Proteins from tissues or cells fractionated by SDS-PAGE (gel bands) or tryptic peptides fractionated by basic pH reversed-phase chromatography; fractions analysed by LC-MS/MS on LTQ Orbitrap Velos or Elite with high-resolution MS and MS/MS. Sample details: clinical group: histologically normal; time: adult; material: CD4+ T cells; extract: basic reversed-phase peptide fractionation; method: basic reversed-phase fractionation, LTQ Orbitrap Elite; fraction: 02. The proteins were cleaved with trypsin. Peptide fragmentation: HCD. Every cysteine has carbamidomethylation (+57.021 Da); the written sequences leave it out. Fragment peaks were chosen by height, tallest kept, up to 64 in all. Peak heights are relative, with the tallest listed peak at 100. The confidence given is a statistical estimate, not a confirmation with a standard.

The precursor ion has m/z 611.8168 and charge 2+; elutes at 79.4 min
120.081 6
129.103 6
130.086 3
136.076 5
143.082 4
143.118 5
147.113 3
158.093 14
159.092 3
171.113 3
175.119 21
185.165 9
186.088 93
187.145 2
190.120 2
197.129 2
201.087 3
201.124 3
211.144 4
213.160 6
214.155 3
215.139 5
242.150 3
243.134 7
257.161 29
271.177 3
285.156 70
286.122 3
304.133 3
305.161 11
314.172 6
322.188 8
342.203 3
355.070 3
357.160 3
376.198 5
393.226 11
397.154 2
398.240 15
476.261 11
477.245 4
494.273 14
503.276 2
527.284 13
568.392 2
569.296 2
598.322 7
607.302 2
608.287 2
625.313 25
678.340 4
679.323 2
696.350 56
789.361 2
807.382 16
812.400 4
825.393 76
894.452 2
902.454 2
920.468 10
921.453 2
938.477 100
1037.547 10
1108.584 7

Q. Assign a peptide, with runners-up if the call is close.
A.
* (carb)-AAVLEAMTAFR (confident, 99%)

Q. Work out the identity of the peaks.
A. 120.081: imm(F), 143.118: internal-AV-CO, 158.093: a2, 171.113: internal-AV, 175.119: y1, 185.165: internal-VL-CO, 186.088: b2, 201.087: internal-EA, 213.160: internal-VL, 215.139: internal-LE-CO, 243.134: internal-LE, 257.161: a3, 285.156: b3, 286.122: internal-AMT-H2O, 304.133: internal-AMT, 305.161: y2-NH3, 314.172: internal-LEA, 322.188: y2, 342.203: internal-VLE, 376.198: y3-NH3, 393.226: y3, 398.240: b4, 476.261: y4-H2O, 477.245: y4-NH3, 494.273: y4, 527.284: b5, 598.322: b6, 607.302: y5-H2O, 608.287: y5-NH3, 625.313: y5, 678.340: y6-H2O, 679.323: y6-NH3, 696.350: y6, 807.382: y7-H2O, 812.400: b8-H2O, 825.393: y7, 920.468: y8-H2O, 921.453: y8-NH3, 938.477: y8, 1037.547: y9, 1108.584: y10

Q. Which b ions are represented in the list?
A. b2, b3, b4, b5 and b6.